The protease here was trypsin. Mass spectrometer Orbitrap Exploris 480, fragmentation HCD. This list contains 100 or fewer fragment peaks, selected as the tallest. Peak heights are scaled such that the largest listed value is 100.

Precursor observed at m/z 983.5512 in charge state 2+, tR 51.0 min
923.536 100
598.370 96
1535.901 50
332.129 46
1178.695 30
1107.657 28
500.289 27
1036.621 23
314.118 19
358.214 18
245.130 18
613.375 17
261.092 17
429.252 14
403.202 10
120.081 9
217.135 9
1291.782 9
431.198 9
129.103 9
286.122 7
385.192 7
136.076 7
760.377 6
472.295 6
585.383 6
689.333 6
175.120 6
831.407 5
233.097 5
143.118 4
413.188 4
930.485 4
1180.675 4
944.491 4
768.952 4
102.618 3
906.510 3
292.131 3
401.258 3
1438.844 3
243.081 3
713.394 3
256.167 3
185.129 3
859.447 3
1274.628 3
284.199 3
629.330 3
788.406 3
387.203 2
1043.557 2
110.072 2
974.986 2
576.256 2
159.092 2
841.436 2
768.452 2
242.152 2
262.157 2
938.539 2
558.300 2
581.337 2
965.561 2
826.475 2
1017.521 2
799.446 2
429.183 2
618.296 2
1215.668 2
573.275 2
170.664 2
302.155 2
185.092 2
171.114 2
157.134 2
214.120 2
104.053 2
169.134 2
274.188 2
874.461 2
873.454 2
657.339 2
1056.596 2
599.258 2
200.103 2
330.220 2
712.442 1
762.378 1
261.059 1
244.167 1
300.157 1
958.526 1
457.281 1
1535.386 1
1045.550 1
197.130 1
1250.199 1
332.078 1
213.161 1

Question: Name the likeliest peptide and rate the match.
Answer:
- EMAVPFLAALPLDPQVVR (very strong)

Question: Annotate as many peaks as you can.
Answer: 923.536: y8, 598.370: y5, 1535.901: y14, 332.129: b3, 1178.695: y11, 1107.657: y10, 500.289: int(PFLAA), 1036.621: y9, 314.118: b3-H2O, 358.214: int(PFL), 245.130: int(PF), 613.375: int(PFLAAL), 261.092: b2, 429.252: int(PFLA), 403.202: a4, 120.081: imm. F, 217.135: int(PF-CO), 1291.782: y12, 431.198: b4, 175.120: y1, 233.097: a2, 143.118: int(AV-CO), 413.188: b4-H2O, 930.485: b9, 768.952: y14++ 13C, 906.510: y8-NH3, 1438.844: y13, 243.081: b2-H2O, 713.394: y6, 256.167: int(LAA), 185.129: int(LA), 859.447: b8, 788.406: b7, 1043.557: b10, 841.436: b8-H2O, 768.452: y14++, 581.337: y5-NH3, 826.475: y7, 302.155: int(MAV), 171.114: int(AV), 157.134: int(LA-CO), 104.053: imm. M, 169.134: int(VP-CO), 274.188: y2, 457.281: int(VPFL), 197.130: int(VP)

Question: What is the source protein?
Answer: Iron-sulfur cluster carrier protein (DVU_2330, Q729M0, Nitratidesulfovibrio vulgaris), residues 240 to 257.

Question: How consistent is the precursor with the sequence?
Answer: theoretical_mz=983.5452; error=+6.1 ppm.

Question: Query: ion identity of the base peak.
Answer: The peak at m/z 923.536 is the ion y8, which here means the last 8 residues (PLDPQVVR), charge 1+.